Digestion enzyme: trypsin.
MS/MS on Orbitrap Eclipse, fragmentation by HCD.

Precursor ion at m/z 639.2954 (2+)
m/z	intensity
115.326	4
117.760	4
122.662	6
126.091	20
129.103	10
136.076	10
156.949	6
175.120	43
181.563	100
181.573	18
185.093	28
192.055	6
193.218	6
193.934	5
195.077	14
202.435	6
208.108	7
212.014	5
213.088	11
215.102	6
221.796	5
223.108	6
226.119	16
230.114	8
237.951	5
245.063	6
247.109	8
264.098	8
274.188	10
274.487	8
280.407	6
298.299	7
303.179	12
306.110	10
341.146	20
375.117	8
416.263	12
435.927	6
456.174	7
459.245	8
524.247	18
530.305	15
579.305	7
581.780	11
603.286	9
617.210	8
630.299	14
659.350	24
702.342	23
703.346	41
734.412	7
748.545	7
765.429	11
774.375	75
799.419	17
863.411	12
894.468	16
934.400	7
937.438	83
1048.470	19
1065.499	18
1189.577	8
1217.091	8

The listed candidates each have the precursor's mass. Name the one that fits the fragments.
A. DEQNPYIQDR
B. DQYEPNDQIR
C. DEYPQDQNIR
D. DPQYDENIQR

Answer: D (DPQYDENIQR).

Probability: 0.99
Ion assignments: y1+ +R 175.120, y2+ +Q 303.179, y3+ +I 416.263, y4+ +N 530.305, y5+ +E 659.350, y6+ +D 774.375, y7+ +Y 937.438, y8+ +Q 1065.499, y9++ +P 581.780, b2+ +DP 213.088, b3+ +Q 341.146, y8-NH3+ 1048.470, y8-H2O++ 524.247, b2-H2O+ 195.077, a2+ 185.093, int PQ 226.119, immonium Y 136.076